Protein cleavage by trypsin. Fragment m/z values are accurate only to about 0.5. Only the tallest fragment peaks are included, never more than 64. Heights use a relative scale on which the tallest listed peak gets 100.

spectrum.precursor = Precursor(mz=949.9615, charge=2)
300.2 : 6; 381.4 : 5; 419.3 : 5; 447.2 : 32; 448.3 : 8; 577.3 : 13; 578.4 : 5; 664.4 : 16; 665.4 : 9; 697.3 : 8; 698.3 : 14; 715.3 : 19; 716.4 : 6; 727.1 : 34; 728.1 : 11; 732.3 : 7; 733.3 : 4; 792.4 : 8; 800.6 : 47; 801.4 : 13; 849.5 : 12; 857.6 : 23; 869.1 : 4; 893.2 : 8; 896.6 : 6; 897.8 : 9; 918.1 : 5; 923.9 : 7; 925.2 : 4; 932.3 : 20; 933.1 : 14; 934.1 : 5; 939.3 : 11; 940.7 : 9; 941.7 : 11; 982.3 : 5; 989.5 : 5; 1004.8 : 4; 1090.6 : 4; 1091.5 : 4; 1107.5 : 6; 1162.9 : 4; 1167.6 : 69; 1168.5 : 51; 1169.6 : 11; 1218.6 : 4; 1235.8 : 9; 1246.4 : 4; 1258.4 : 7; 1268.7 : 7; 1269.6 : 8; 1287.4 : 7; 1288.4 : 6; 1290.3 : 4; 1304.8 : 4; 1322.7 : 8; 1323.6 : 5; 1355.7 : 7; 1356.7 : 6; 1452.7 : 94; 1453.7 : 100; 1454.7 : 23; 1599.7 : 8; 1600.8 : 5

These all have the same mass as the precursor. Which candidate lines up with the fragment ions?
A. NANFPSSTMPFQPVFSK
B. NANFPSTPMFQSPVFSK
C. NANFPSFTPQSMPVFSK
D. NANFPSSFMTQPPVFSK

NANFPSTPMFQSPVFSK, labeled B. Compare the matched b and y ions: 13 for A, 20 for B, 14 for C and 13 for D.

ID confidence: 99%
Assignments:
- y3, 381.4
- y5, 577.3
- y6, 664.4
- y7, 792.4
- y8, 939.3
- y10, 1167.6
- y11, 1268.7
- y12, 1355.7
- y13, 1452.7
- y13++, 727.1
- y14, 1599.7
- y14++, 800.6
- y15++, 857.6
- b3, 300.2
- b4, 447.2
- b7, 732.3
- b10, 1107.5
- b12, 1322.7
- b7-NH3, 715.3
- b11-NH3, 1218.6
- a4, 419.3
- prec-H2O++, 940.7
- b4 iso1, 448.3
- y5 iso1, 578.4
- y6 iso1, 665.4
- b7-NH3 iso1, 716.4
- b7 iso1, 733.3
- y10 iso1, 1168.5
- b12 iso1, 1323.6
- y12 iso1, 1356.7
- y13 iso1, 1453.7
- y14 iso1, 1600.8